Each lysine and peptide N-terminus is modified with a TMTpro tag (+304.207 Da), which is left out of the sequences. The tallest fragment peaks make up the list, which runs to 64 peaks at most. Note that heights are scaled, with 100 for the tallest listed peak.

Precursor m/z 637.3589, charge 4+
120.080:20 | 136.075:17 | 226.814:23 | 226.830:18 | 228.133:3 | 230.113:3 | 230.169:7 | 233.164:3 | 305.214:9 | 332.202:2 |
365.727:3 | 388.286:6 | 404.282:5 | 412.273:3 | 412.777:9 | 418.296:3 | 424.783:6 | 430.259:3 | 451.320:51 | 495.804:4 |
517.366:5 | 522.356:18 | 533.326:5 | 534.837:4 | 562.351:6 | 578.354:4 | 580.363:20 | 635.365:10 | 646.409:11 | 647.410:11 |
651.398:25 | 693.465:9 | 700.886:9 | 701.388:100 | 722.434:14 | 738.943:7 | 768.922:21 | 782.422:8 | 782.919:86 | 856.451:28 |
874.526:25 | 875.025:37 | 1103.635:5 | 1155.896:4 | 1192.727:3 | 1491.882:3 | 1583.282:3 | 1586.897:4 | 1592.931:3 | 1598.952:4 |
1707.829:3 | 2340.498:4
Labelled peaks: 120.080 -> immonium F | 136.075 -> immonium Y | 305.214 -> cleaved tag | 412.777 -> b_2^2 | 451.320 -> y_1 | 534.837 -> b_4^2 | 562.351 -> y_2-H2O | 578.354 -> b_5^2 | 580.363 -> y_2 | 651.398 -> y_3 | 701.388 -> b_7^2 | 722.434 -> y_4 | 782.919 -> b_8^2 | 856.451 -> b_9^2
Plausible peptides:
* SKPFSDMYFLAAEK | secure
Mods: only the fixed ones
Elemental formula: C100[13C]21H187N19[15N]6O31S
Cleavages seen: 10 of 13
Observed mass: 2545.406 Da
Residues the ladder does not order: S1-K2, P3-F4, D6-M7

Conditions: Peptides were produced with trypsin as the protease. Mass spectrometer: Orbitrap Fusion Lumos.